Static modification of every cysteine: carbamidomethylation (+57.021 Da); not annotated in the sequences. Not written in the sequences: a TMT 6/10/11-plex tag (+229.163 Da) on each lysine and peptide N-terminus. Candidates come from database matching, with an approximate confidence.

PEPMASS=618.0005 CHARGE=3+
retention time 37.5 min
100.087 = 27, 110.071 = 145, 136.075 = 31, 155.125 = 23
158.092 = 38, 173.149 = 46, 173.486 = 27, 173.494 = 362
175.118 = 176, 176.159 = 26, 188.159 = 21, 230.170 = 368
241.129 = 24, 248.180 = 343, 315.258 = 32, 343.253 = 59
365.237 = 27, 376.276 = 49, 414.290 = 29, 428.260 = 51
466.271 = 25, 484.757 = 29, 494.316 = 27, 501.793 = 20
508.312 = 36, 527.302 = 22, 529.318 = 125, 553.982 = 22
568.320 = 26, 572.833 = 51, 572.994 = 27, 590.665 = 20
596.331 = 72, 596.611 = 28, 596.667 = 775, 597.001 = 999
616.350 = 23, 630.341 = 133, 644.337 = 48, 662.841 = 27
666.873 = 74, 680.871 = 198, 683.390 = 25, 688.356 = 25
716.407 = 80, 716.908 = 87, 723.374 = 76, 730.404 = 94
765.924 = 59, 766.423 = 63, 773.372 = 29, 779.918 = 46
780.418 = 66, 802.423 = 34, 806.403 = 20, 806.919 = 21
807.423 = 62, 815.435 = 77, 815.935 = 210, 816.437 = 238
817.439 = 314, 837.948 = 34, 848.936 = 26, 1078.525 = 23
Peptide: LADKEESEVAM(ox)R (probable)
Modifications: oxidation on M11
Molecular formula: C72[13C]8H136N18[15N]2O27S
Error: -0.9 ppm
Matched intensity: 51%
Precursor neutral mass: 1850.980 Da
Peak labels:
100.087 = 27 (?), 110.071 = 145 (?), 136.075 = 31 (?), 155.125 = 23 (?)
158.092 = 38 (y1-NH3), 173.149 = 46 (?), 173.486 = 27 (?), 173.494 = 362 (?)
175.118 = 176 (y1), 176.159 = 26 (?), 188.159 = 21 (?), 230.170 = 368 (intact tag)
241.129 = 24 (?), 248.180 = 343 (?), 315.258 = 32 (a1), 343.253 = 59 (b1)
365.237 = 27 (?), 376.276 = 49 (?), 414.290 = 29 (b2), 428.260 = 51 (y4-CH4SO)
466.271 = 25 (?), 484.757 = 29 (?), 494.316 = 27 (?), 501.793 = 20 (?)
508.312 = 36 (b5^2+), 527.302 = 22 (?), 529.318 = 125 (b3), 553.982 = 22 (?)
568.320 = 26 (?), 572.833 = 51 (b6^2+), 572.994 = 27 (?), 590.665 = 20 (?)
596.331 = 72 (?), 596.611 = 28 (?), 596.667 = 775 (precursor-CH4SO^3+), 597.001 = 999 (precursor-CH4SO^3+ isotope)
616.350 = 23 (b7^2+), 630.341 = 133 (?), 644.337 = 48 (y6-CH4SO), 662.841 = 27 (?)
666.873 = 74 (?), 680.871 = 198 (b8^2+), 683.390 = 25 (?), 688.356 = 25 (?)
716.407 = 80 (?), 716.908 = 87 (?), 723.374 = 76 (?), 730.404 = 94 (b9^2+)
765.924 = 59 (b10^2+), 766.423 = 63 (b10^2+ isotope), 773.372 = 29 (y7-CH4SO), 779.918 = 46 (?)
780.418 = 66 (?), 802.423 = 34 (?), 806.403 = 20 (?), 806.919 = 21 (?)
807.423 = 62 (?), 815.435 = 77 (?), 815.935 = 210 (?), 816.437 = 238 (?)
817.439 = 314 (?), 837.948 = 34 (?), 848.936 = 26 (?), 1078.525 = 23 (?)

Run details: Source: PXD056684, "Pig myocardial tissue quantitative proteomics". The sample was taken from Sus scrofa domesticus. Recorded for this sample: strain: Large White; material: myocardial tissue. Proteins were subjected to digestion with trypsin. How were the spectra acquired? On Orbitrap Fusion, using HCD.